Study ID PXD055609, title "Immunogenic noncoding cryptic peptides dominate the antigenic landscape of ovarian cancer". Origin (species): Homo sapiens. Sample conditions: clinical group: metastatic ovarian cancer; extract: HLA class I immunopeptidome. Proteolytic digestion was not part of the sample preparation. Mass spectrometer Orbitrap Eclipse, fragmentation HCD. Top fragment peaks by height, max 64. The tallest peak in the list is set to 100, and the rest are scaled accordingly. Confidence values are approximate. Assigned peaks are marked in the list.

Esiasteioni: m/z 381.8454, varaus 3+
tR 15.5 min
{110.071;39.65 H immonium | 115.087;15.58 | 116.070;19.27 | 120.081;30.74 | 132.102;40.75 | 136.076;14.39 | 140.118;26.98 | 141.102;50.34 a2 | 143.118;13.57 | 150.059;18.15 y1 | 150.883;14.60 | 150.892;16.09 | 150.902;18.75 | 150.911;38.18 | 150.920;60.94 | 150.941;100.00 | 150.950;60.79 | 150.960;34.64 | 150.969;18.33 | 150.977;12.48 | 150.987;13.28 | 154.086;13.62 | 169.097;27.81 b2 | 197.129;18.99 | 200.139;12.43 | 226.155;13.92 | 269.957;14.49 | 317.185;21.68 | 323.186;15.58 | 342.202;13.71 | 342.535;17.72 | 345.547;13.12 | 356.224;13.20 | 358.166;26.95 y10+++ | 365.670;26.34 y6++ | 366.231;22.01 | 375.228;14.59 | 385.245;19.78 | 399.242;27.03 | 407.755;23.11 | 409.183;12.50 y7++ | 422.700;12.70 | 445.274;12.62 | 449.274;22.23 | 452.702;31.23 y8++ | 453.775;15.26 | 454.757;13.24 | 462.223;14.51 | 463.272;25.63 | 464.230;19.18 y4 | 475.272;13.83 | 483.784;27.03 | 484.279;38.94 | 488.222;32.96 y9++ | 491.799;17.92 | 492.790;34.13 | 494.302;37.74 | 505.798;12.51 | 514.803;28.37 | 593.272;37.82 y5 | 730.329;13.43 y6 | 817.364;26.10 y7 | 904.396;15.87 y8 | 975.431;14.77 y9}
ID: APASSHERASM - 99%
Modified residues: none
Chemical formula: C45H74N16O17S
Calculated mass: 1142.5139 Da
Matched intensity: 25%
Bond coverage: 8 of 10
From protein: PALM2-AKAP2 fusion protein (PALM2AKAP2, Q9Y2D5)
Organism: Homo sapiens
Residues the ladder does not order: R8-S10